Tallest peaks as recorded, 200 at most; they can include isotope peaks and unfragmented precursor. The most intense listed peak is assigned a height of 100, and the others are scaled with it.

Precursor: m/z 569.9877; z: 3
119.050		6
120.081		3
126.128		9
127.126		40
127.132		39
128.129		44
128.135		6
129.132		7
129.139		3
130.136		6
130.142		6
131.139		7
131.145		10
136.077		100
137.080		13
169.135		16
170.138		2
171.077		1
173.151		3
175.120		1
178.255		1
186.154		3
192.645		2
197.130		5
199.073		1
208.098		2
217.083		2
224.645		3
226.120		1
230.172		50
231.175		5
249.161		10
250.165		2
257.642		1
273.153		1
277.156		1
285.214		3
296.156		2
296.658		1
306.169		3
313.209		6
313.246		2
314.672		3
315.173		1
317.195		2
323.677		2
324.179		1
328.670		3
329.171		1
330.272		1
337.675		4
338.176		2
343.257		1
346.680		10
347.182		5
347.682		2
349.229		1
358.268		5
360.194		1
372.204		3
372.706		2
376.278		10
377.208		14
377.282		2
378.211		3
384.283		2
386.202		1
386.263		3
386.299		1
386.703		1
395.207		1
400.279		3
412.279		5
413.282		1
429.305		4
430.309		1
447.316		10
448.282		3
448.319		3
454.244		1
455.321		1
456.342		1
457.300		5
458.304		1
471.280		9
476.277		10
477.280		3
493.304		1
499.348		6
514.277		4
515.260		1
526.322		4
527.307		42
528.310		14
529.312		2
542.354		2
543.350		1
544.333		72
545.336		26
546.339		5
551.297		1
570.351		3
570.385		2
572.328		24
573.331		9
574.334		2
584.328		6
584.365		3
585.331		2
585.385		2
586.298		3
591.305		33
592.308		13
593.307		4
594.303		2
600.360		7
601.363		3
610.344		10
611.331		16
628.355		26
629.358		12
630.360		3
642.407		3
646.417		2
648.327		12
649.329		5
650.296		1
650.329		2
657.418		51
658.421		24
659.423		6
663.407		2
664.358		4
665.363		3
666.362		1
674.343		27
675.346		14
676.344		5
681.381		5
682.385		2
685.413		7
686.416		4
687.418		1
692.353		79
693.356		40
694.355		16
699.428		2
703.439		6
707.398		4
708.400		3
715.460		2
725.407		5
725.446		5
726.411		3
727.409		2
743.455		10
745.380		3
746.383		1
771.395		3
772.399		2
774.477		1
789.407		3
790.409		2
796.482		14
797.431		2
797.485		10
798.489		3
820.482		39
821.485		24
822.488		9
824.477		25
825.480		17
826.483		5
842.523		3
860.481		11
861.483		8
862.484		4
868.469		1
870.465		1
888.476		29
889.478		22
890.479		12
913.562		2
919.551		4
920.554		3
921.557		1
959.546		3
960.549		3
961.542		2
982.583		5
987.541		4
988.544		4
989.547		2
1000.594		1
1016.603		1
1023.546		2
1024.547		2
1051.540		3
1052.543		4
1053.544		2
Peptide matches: {"[+229.1629]-M[+15.9949]VDTPVYLN[-17.0265]AK[+229.1629]": 0.75}
Observed mass: 1706.941 Da
Assignments:
136.077 → Y immonium
692.353 → b4
544.333 → y3
657.418 → y4
230.172 → cleaved tag
128.129 → reporter ion
527.307 → y3-NH3
127.126 → reporter ion
693.356 → b4 isotope
820.482 → y5
127.132 → reporter ion
591.305 → b3
888.476 → b6
674.343 → b4-H2O
545.336 → y3 isotope
628.355 → b4-CH4SO
824.477 → b6-CH4SO
821.485 → y5 isotope
658.421 → y4 isotope
889.478 → b6 isotope
825.480 → b6-CH4SO isotope
169.135 → int PV-CO
694.355 → b4 2nd isotope
528.310 → y3-NH3 isotope
377.208 → b1
675.346 → b4-H2O isotope
592.308 → b3 isotope
137.080 → Y immonium isotope
629.358 → b4-CH4SO isotope
890.479 → b6 2nd isotope
860.481 → a6
249.161 → int YL-CO
476.277 → b2
376.278 → y1
131.145 → reporter ion
447.316 → y2
126.128 → reporter ion
822.488 → y5 2nd isotope
861.483 → a6 isotope
129.132 → reporter ion
131.139 → reporter ion
128.135 → reporter ion
130.136 → reporter ion
130.142 → reporter ion
659.423 → y4 2nd isotope
197.130 → int PV
826.483 → b6-CH4SO 2nd isotope
412.279 → b2-CH4SO
358.268 → y1-H2O
231.175 → cleaved tag isotope
546.339 → y3 2nd isotope
725.407 → b5-CH4SO
676.344 → b4-H2O 2nd isotope
429.305 → y2-H2O
919.551 → y6
987.541 → b7-CH4SO
664.358 → a4
988.544 → b7-CH4SO isotope
593.307 → b3 2nd isotope
862.484 → a6 2nd isotope
526.322 → y3-H2O
1052.543 → b7 isotope
920.554 → y6 isotope
477.280 → b2 isotope
1051.540 → b7
789.407 → b5
448.319 → y2 isotope
726.411 → b5-CH4SO isotope
448.282 → a2
665.363 → a4 isotope
129.139 → reporter ion
378.211 → b1 isotope
630.360 → b4-CH4SO 2nd isotope
771.395 → b5-H2O
377.282 → y1 isotope
529.312 → y3-NH3 2nd isotope
250.165 → int YL-CO isotope
790.409 → b5 isotope
1053.544 → b7 2nd isotope
170.138 → int PV-CO isotope
989.547 → b7-CH4SO 2nd isotope
217.083 → int DT
727.409 → b5-CH4SO 2nd isotope
1024.547 → a7 isotope
1023.546 → a7
772.399 → b5-H2O isotope
413.282 → b2-CH4SO isotope
360.194 → int PVY
921.557 → y6 2nd isotope
199.073 → int DT-H2O
666.362 → a4 2nd isotope
430.309 → y2-H2O isotope
277.156 → int YL
870.465 → b6-H2O
1016.603 → y7

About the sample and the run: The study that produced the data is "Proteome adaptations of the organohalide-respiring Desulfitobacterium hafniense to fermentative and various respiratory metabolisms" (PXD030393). Sample organism: Desulfitobacterium hafniense DCB-2. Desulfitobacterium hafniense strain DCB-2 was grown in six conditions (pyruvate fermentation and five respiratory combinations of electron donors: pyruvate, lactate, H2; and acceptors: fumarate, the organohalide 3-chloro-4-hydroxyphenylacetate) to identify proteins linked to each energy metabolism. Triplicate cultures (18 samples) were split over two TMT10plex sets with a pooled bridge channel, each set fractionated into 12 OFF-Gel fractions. Conditions of this sample: strain: DCB-2; material: cells; extract: OFF-Gel peptide fraction; fraction: 06. Proteins were subjected to digestion with trypsin. The fragmentation method was HCD, and the measurements were made on Orbitrap Fusion Lumos.